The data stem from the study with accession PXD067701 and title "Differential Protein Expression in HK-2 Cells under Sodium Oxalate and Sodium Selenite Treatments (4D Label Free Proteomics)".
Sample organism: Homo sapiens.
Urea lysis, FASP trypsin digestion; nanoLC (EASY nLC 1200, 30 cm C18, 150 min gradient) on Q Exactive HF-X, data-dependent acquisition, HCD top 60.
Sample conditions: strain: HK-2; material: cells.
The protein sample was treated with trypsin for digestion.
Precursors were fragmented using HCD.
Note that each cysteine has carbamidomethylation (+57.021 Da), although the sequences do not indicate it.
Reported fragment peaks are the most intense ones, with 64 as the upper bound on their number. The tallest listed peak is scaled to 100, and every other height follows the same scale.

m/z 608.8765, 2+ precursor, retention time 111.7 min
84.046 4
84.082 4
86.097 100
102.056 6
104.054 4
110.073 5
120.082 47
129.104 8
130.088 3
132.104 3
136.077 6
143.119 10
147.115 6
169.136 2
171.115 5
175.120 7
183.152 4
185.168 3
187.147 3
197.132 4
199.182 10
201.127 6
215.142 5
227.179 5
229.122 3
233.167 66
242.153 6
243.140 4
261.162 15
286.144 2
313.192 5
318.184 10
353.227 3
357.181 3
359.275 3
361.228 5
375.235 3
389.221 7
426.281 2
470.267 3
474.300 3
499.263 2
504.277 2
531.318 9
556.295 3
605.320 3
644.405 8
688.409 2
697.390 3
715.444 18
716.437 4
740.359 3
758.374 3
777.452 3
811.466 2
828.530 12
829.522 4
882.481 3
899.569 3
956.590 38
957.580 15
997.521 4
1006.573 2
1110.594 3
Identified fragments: [(147.115, "y1 +K"), (359.275, "y3 +LV"), (474.300, "y4 +D"), (531.318, "y5 +G"), (644.405, "y6 +I"), (715.444, "y7 +A"), (828.530, "y8 +I"), (899.569, "y9 +A"), (956.590, "y10 +G"), (261.162, "b2 +FI"), (318.184, "b3 +G"), (389.221, "b4 +A"), (129.104, "y1-H2O"), (130.088, "y1-NH3"), (233.167, "a2"), (361.228, "a4"), (143.119, "int. IG-CO"), (171.115, "int. IG"), (201.127, "int. DL-CO"), (229.122, "int. DL"), (242.153, "int. IGA"), (286.144, "int. IGD"), (313.192, "int. GAIA"), (357.181, "int. AIGD"), (84.082, "imm(K-NH3)"), (86.097, "imm(L/I)"), (120.082, "imm(F)")]
Top candidate: FIGAIAIGDLVK [secure]
Formula: C58H97N13O15
Calculated monoisotopic mass: 1215.7227 Da
Precursor error: +12.9 ppm
Backbone bonds with an ion: 9 of 11
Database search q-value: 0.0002
Protein: T-complex protein 1 subunit beta (CCT2, P78371)
Location: 29-40
Taxon: Homo sapiens
Order not fixed by the main ion series: F1-I2, L10-V11